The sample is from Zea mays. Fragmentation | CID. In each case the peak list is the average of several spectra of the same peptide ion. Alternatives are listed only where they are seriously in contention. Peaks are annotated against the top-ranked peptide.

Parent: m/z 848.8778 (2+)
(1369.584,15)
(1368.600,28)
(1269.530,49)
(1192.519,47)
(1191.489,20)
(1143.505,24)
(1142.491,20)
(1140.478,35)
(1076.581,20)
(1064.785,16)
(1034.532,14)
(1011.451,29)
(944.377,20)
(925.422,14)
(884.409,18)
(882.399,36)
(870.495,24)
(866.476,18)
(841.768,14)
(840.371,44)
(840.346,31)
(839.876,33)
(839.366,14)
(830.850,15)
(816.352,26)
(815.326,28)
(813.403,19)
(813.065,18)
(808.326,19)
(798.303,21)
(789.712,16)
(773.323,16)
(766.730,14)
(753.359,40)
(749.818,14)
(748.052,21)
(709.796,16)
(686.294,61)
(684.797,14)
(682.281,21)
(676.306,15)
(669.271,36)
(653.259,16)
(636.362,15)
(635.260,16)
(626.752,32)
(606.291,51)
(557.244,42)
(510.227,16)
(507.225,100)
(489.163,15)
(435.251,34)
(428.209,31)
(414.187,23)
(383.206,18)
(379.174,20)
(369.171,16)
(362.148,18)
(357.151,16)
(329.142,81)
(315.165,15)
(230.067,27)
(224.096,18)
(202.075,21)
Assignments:
* 379.174 = y3 +GM[+15.9949]R
* 507.225 = y4 +Q
* 606.291 = y5 +V
* 753.359 = y6 +F
* 882.399 = y7 +E
* 1011.451 = y8 +E
* 1140.478 = y9 +E
* 1269.530 = y10 +E
* 635.260 = y10^2+
* 1368.600 = y11 +V
* 684.797 = y11^2+
* 230.067 = b2 +ND
* 329.142 = b3 +V
* 428.209 = b4 +V
* 557.244 = b5 +E
* 686.294 = b6 +E
* 815.326 = b7 +E
* 944.377 = b8 +E
* 362.148 = y3-NH3
* 626.752 = y10-NH3^2+
* 676.306 = y11-NH3^2+
* 669.271 = b6-NH3
* 798.303 = b7-NH3
* 202.075 = a2
* 839.876 = parent-H2O^2+
* 840.371 = parent-NH3^2+
* 1369.584 = y11 isotope
ID: NDVVEEEEFVQGM[+15.9949]R
How sure: 99%
Modifications: oxidation on M13; Monoisotopic mass: 1695.7410 Da; Residues whose order the peaks leave open: N1-D2, G12-R14